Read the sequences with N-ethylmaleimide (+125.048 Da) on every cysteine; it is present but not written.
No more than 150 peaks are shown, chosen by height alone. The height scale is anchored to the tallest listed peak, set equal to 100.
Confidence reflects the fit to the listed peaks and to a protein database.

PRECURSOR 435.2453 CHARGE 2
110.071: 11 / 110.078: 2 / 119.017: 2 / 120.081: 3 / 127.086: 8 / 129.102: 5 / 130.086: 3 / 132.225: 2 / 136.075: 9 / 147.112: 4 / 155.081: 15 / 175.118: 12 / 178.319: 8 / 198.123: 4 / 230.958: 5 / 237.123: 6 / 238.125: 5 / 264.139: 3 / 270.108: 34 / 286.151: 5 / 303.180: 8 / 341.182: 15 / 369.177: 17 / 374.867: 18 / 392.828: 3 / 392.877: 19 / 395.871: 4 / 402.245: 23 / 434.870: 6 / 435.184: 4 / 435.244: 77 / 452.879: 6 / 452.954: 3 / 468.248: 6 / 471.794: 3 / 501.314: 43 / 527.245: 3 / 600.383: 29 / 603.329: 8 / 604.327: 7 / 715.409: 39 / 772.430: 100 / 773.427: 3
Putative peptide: PGDVVVQR
Confidence: near certain
Modifications: none
Theoretical neutral mass: 868.4767 Da
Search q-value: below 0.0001
Observed mass: 868.476 Da
Assigned peaks: 175.12: y1; 303.18: y2; 402.25: y3; 501.31: y4; 600.38: y5; 715.41: y6; 772.43: y7; 155.08: b2; 270.11: b3; 369.18: b4; 468.25: b5; 286.15: y2-NH3; 127.09: a2; 341.18: a4; 435.24: precursor 2+; 773.43: y7 13C

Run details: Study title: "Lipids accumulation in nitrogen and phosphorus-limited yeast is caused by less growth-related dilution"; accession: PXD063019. Species in the dataset: Yarrowia lipolytica and Rhodotorula toruloides. The sample: strain: IFO0880; material: cells; method: label-free data-dependent acquisition, Orbitrap Fusion Lumos. enzyme=trypsin. The spectra were recorded with HCD fragmentation.